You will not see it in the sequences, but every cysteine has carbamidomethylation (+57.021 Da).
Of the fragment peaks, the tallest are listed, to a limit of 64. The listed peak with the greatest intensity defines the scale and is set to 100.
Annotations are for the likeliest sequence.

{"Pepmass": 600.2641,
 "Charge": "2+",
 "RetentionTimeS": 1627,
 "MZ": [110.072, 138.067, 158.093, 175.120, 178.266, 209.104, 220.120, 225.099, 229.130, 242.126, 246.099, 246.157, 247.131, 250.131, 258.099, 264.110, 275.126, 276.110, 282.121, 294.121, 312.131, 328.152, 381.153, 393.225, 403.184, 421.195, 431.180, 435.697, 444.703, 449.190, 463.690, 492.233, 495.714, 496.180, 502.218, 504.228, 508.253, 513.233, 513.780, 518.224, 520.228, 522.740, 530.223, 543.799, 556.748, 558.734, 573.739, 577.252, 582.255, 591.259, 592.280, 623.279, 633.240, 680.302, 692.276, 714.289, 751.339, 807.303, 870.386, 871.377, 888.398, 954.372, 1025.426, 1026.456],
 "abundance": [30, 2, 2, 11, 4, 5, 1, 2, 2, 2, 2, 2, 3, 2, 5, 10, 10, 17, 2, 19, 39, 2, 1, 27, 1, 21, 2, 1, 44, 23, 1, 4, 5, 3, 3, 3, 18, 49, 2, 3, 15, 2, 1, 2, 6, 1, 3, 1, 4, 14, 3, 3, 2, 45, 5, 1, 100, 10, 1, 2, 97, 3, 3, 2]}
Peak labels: 110.07 = immonium H; 158.09 = y1-NH3; 175.12 = y1; 209.10 = int. HA; 225.10 = int. SH; 229.13 = y2-NH3; 246.16 = y2; 247.13 = int. HH-CO; 275.13 = int. HH; 294.12 = b3-H2O; 312.13 = b3; 381.15 = int. HAGD; 393.23 = y3; 403.18 = int. HHAG; 421.20 = a4; 431.18 = b4-H2O; 435.70 = y8-H2O^2+; 444.70 = y8^2+; 449.19 = b4; 492.23 = a5; 502.22 = b5-H2O; 504.23 = y9-H2O^2+; 508.25 = y4; 513.23 = y9^2+; 520.23 = b5; 556.75 = y10^2+; 577.25 = b6; 591.26 = parent-H2O^2+; 623.28 = y5; 680.30 = y6; 692.28 = b7; 751.34 = y7; 807.30 = b8; 870.39 = y8-H2O; 871.38 = y8-NH3; 888.40 = y8; 954.37 = b9
Possible sequences:
#1 SSHHAGDDFAR, probability 99%
Formula: C49H70N18O18
Monoisotopic mass: 1198.5115 Da
Explained intensity: 88%
Backbone bonds with an ion: 10 of 10
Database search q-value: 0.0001
Protein match: Lipoyl synthase (lipA, Q2K8V9)
Protein positions: 299-309
Observed mass: 1198.514 Da
Stretches of unproven order: none

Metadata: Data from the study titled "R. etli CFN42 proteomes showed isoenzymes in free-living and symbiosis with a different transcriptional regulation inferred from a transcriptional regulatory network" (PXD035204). The sample is from Rhizobium etli CFN 42. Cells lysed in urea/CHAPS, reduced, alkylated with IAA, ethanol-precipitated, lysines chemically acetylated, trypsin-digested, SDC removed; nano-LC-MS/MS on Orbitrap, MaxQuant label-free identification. Conditions of this sample: strain: CFN42; material: free-living cells; setting: free-living culture; time: 6 h growth; medium: minimal medium with ammonium chloride and succinate. The digestion used trypsin. Fragment spectra were generated by HCD and measured on LTQ.